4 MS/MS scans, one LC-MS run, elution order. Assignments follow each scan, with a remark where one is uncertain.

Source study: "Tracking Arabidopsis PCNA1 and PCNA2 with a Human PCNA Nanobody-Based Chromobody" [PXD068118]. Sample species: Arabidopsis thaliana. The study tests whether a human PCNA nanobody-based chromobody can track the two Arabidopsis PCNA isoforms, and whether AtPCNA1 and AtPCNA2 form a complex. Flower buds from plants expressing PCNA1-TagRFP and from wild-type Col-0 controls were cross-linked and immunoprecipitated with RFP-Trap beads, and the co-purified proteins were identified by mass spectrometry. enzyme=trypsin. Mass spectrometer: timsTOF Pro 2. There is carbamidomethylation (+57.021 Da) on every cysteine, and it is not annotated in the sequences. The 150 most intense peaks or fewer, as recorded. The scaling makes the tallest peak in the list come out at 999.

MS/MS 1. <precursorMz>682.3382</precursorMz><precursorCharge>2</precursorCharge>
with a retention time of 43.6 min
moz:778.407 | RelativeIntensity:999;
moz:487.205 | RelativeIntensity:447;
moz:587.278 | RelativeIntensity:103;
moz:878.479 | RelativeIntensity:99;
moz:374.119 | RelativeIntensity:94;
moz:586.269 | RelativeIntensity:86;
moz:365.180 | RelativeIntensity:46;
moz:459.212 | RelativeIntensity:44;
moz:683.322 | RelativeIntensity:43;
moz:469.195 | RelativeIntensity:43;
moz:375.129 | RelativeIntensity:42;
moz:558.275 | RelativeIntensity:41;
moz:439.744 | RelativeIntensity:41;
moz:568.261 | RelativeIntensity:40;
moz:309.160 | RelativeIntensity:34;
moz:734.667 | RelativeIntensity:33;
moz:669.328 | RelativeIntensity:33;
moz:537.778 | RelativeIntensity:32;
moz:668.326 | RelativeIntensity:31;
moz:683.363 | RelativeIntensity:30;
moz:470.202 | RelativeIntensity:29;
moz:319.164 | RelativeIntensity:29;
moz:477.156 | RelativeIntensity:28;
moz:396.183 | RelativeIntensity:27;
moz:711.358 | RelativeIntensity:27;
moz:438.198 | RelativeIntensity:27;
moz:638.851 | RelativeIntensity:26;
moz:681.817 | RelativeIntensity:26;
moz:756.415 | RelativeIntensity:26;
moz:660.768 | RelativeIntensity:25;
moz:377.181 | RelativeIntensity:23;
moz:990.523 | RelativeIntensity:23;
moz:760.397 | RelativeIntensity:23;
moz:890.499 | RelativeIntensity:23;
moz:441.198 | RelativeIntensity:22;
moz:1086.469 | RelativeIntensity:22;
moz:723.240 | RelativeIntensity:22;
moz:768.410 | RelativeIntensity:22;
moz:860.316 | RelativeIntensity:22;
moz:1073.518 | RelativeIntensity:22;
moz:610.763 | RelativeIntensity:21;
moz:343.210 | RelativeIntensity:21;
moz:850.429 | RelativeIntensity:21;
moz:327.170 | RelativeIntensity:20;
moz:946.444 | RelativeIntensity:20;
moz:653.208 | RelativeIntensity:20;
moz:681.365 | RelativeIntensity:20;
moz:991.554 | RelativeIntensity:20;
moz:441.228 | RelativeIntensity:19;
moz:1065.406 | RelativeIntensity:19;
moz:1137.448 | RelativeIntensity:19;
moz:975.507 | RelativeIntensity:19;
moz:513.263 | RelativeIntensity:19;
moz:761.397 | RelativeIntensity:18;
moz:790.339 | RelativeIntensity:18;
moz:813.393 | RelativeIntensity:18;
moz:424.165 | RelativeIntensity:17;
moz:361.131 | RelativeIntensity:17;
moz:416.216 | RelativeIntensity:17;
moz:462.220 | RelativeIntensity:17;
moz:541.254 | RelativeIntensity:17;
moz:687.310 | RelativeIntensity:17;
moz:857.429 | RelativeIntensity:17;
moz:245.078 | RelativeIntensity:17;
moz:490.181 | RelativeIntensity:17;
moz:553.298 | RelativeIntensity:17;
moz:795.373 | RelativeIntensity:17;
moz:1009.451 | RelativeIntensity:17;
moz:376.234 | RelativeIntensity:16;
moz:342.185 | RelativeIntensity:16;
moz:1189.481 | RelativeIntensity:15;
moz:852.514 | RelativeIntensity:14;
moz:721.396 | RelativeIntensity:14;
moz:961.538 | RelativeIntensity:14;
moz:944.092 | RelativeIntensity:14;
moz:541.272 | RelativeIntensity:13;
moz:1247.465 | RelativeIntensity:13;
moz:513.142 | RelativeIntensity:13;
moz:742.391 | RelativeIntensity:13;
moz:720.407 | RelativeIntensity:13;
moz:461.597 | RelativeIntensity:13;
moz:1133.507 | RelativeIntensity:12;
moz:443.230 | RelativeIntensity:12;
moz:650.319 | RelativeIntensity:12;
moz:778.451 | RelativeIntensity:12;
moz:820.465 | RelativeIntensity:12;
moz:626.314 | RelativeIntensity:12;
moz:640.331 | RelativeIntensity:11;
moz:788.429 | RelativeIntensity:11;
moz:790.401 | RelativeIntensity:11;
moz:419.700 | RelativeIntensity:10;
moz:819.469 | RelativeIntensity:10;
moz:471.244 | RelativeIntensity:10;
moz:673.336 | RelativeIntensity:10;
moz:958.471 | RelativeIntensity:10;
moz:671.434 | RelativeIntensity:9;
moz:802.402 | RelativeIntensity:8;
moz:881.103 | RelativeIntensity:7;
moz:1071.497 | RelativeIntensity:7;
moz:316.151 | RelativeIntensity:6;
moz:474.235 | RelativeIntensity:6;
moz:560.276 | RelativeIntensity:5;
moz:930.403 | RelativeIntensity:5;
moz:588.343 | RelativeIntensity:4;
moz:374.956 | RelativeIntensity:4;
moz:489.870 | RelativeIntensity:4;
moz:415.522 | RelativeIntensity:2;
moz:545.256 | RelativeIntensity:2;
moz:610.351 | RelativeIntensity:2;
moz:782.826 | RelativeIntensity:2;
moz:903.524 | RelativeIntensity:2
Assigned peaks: {"553.298": "y5", "778.407": "y8", "245.078": "b2", "374.119": "b3", "487.205": "b4", "586.269": "b5", "760.397": "y8-H2O", "469.195": "b4-H2O", "568.261": "b5-H2O", "459.212": "a4", "558.275": "a5", "673.336": "precursor-H2O++", "377.181": "internal GATF", "471.244": "internal EELV", "474.235": "internal PGATF", "761.397": "y8-H2O M+1"}
Proposed peptide: N(deam)EELVPGATFTGK, 0.55 / something unlisted, 0.45

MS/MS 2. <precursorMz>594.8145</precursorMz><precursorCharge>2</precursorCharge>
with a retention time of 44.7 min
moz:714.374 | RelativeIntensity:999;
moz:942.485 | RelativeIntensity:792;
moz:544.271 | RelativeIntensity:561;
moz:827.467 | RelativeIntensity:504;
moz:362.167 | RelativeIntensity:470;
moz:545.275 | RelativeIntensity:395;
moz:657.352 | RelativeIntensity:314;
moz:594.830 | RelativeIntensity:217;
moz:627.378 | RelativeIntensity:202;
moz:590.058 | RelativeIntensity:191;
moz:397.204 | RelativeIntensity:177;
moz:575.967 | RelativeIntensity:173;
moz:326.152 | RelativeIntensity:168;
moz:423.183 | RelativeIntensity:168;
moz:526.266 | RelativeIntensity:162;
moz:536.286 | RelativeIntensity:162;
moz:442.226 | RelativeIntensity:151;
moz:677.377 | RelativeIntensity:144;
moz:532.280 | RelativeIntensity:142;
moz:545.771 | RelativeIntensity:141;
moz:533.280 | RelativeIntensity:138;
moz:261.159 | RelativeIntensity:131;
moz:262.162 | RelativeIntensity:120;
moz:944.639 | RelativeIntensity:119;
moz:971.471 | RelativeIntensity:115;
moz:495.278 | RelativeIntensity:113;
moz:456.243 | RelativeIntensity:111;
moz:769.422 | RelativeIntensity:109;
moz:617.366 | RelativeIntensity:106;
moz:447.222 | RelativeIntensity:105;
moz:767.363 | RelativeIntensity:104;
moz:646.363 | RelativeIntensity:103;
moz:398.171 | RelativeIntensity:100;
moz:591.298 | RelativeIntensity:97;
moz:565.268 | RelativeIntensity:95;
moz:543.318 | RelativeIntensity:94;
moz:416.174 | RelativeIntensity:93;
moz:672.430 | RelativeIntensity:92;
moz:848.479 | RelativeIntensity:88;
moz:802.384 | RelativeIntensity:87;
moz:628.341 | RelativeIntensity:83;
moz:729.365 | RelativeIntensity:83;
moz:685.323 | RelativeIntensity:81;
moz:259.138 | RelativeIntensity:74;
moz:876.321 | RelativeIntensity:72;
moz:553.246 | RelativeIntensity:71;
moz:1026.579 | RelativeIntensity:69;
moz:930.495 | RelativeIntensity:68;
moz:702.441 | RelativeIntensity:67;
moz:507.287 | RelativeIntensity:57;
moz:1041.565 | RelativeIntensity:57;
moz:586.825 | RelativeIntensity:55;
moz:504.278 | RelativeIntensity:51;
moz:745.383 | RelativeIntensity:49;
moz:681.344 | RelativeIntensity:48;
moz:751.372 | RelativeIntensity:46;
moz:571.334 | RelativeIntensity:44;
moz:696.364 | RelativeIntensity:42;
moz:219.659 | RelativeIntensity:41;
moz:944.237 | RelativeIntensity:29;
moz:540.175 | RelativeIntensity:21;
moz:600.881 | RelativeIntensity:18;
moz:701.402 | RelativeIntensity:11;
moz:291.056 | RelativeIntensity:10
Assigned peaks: {"261.159": "y2", "447.222": "y4", "544.271": "y5", "657.352": "y6", "714.374": "y7", "827.467": "y8", "942.485": "y9", "1041.565": "y10", "362.167": "b3", "532.280": "b5", "545.275": "y5 M+1"}
Proposed peptide: FVDIGIPAN(deam)NK, 0.80 / FVDIGIPANN(deam)K, 0.15
The doubt is over which residue is modified.

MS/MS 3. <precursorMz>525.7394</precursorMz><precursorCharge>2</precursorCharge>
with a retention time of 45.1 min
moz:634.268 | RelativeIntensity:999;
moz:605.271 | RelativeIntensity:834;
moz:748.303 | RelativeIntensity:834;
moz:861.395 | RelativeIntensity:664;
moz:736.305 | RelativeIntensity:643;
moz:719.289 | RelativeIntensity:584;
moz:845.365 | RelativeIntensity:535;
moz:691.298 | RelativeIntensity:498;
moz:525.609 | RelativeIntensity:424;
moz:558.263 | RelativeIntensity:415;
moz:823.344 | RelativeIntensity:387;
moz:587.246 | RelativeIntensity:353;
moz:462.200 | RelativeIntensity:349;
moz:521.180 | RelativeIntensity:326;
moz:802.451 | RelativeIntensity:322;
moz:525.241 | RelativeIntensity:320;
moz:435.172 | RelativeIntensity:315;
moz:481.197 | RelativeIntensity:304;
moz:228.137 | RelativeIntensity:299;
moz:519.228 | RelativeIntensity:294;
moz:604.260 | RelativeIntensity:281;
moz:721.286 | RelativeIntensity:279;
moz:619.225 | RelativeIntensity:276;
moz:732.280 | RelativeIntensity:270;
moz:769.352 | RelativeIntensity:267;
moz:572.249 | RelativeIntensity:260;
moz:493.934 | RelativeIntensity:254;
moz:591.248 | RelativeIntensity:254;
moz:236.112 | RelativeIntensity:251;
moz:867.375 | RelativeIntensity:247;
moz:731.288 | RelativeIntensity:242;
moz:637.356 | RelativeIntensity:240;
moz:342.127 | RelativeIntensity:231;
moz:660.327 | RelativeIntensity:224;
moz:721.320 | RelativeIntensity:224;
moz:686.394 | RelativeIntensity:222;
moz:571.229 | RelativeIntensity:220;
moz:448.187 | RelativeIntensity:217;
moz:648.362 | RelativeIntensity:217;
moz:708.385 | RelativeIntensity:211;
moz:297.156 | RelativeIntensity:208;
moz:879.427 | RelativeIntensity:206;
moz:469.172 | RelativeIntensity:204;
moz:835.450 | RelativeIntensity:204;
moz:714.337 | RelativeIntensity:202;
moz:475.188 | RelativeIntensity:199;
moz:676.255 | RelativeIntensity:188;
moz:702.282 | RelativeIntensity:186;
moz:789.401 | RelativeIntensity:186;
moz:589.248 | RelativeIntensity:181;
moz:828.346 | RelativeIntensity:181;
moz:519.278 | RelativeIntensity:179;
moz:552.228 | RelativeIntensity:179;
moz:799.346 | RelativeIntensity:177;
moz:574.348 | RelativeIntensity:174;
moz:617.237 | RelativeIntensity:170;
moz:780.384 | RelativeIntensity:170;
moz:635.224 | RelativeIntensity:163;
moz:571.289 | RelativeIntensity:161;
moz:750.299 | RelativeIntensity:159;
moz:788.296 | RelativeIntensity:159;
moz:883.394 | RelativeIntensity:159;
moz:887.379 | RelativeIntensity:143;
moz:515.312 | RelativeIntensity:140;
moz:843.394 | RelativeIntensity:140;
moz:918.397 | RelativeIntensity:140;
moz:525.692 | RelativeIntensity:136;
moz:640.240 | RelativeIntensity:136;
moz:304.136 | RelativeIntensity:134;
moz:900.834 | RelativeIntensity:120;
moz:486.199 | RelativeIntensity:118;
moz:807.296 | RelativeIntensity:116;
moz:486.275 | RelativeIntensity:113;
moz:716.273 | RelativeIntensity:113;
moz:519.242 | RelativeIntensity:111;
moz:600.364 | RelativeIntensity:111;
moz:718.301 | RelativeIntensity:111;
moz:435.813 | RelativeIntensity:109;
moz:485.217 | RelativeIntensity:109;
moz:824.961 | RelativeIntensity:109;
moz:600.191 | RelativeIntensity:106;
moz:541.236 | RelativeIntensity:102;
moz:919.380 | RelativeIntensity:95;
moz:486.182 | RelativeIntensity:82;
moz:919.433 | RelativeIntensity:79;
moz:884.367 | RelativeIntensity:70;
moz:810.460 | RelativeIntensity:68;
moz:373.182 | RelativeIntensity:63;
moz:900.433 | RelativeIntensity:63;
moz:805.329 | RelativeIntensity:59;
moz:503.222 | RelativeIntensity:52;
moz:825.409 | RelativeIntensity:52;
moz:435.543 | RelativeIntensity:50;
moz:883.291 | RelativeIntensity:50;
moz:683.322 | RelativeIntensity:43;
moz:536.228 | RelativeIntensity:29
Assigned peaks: {"605.271": "y6", "736.305": "y7", "823.344": "y8", "228.137": "b2", "503.222": "b5", "634.268": "b6", "748.303": "b7", "861.395": "b8", "719.289": "y7-NH3", "805.329": "y8-H2O", "297.156": "b3-H2O", "485.217": "b5-H2O", "486.199": "b5-NH3", "617.237": "b6-NH3", "731.288": "b7-NH3", "843.394": "b8-H2O"}
Proposed peptide: NLSMGMNLGN, 0.99

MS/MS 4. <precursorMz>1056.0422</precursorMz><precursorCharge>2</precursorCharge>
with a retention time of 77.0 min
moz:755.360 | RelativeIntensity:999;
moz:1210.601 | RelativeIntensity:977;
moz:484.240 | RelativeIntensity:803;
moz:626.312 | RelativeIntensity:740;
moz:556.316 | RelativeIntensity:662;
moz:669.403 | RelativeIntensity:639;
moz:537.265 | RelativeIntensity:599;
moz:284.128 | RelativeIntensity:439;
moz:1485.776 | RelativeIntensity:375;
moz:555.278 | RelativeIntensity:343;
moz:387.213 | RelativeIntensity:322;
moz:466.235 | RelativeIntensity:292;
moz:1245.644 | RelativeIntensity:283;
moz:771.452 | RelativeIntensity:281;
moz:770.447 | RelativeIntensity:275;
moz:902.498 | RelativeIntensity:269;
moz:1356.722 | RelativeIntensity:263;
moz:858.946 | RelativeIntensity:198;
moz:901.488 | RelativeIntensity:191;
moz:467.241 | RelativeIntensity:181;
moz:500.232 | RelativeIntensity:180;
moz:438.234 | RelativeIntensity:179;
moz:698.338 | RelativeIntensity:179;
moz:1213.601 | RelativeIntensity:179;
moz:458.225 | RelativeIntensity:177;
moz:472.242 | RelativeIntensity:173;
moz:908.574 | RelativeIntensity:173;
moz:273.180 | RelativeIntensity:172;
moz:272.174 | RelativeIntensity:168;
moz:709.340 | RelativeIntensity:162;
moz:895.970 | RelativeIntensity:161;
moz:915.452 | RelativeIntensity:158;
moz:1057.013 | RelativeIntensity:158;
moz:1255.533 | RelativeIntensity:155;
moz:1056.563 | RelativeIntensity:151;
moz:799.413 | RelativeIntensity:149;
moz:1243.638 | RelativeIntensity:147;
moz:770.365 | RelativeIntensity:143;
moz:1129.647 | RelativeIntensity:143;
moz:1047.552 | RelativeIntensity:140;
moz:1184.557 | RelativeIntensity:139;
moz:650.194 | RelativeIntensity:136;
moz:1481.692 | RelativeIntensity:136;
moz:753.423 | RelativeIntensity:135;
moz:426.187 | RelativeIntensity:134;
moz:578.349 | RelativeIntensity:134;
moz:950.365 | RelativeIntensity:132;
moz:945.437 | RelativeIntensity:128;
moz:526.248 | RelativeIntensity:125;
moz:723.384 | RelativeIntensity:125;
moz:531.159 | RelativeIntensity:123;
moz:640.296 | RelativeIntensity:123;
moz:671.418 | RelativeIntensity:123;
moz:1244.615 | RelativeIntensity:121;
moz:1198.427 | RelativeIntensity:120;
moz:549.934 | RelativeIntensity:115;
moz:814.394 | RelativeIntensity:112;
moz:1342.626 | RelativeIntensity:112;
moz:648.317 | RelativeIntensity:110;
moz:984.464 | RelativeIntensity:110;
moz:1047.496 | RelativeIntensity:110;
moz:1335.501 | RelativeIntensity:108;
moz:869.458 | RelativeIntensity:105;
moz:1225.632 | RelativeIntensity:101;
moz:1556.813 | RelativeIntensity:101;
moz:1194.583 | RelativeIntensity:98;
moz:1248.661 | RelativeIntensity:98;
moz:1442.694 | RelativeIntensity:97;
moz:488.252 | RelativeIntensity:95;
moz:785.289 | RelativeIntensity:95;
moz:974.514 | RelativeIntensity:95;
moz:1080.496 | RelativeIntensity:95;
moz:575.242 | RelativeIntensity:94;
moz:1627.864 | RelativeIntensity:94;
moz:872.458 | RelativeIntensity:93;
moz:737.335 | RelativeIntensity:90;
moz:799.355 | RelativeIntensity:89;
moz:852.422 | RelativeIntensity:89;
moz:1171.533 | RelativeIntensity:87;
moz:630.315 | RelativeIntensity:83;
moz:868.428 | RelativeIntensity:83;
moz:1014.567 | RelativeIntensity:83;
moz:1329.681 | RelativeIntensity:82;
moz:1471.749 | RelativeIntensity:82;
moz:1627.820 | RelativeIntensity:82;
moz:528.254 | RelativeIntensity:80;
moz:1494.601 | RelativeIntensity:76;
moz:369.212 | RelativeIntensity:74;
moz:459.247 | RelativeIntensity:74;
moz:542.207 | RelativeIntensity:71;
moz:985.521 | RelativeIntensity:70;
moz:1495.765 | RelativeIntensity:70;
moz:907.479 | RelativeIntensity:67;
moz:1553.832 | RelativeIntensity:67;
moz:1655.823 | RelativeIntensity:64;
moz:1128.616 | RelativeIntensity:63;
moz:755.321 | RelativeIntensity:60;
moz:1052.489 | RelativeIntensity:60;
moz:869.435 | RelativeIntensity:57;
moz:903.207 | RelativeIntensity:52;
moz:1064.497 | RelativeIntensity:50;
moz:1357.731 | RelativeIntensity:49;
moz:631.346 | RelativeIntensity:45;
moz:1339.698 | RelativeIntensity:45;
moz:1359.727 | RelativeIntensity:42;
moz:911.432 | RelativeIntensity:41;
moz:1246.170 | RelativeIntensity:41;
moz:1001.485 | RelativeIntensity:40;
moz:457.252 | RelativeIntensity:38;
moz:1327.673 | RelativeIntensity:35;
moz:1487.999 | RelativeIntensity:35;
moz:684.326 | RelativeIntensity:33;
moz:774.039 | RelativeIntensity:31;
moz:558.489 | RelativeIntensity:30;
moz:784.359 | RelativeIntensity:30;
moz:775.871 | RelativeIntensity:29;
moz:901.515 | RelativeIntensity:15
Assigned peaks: {"272.174": "y2", "457.252": "y4", "556.316": "y5", "669.403": "y6", "770.447": "y7", "901.488": "y8", "1014.567": "y9", "1128.616": "y10", "1243.638": "y11", "1356.722": "y12", "1485.776": "y13", "1556.813": "y14", "1627.864": "y15", "284.128": "b3", "484.240": "b5", "555.278": "b6", "626.312": "b7", "755.360": "b8", "868.428": "b9", "1210.601": "b12", "1442.694": "b14", "753.423": "y7-NH3", "1225.632": "y11-H2O", "1339.698": "y12-NH3", "466.235": "b5-H2O", "537.265": "b6-H2O", "737.335": "b8-H2O", "1080.496": "b11-NH3", "467.241": "b5-H2O M+1", "869.435": "b9 M+1", "1357.731": "y12 M+1"}
Proposed peptide: (+26)-AGELSAAEIDNLMTIVANPR, 0.90